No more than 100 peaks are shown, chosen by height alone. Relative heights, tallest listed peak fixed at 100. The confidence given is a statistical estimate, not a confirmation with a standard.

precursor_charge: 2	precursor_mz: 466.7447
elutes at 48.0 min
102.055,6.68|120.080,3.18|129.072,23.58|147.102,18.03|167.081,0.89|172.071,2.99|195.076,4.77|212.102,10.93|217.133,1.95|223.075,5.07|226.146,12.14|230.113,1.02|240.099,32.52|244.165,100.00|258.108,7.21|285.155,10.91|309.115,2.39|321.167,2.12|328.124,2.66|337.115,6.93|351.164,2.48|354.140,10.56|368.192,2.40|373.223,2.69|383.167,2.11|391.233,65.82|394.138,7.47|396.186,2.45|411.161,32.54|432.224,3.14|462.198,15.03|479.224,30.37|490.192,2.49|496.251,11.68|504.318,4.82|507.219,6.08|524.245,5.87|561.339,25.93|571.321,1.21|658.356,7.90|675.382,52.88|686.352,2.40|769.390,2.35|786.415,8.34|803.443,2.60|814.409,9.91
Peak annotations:
- y2, 244.165
- y3, 391.233
- y4, 504.318
- y5, 561.339
- y6, 675.382
- y7, 803.443
- b2, 258.108
- y3-H2O, 373.223
- y6-NH3, 658.356
- y7-NH3, 786.415
- b2-H2O, 240.099
- b3-H2O, 354.140
- b4-H2O, 411.161
- b5-H2O, 524.245
- a1, 102.055
- a2, 230.113
- internal NG, 172.071
- internal NGI, 285.155
- internal NGIF, 432.224
- imm(F), 120.080
Matches:
  EQNGIFPK (0.99)
PTMs: none
Calculated mass: 931.4763 Da
Precursor mass error: -1.6 ppm
Explained intensity: 67%
Bonds covered: 6 of 7
Order not fixed by the main ion series: P7-K8

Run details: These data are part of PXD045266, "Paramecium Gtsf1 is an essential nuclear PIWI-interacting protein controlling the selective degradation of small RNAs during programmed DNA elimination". The sample comes from Paramecium triaurelia. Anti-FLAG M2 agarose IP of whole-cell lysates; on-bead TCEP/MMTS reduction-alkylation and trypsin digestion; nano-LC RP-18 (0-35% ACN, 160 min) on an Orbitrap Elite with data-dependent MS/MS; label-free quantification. Sample details: strain: 51; material: whole cells; time: about 1.5 h before onset of autogamy; extract: anti-FLAG immunoprecipitation. The digest was prepared with trypsin. The peptides were measured on LTQ Orbitrap Elite.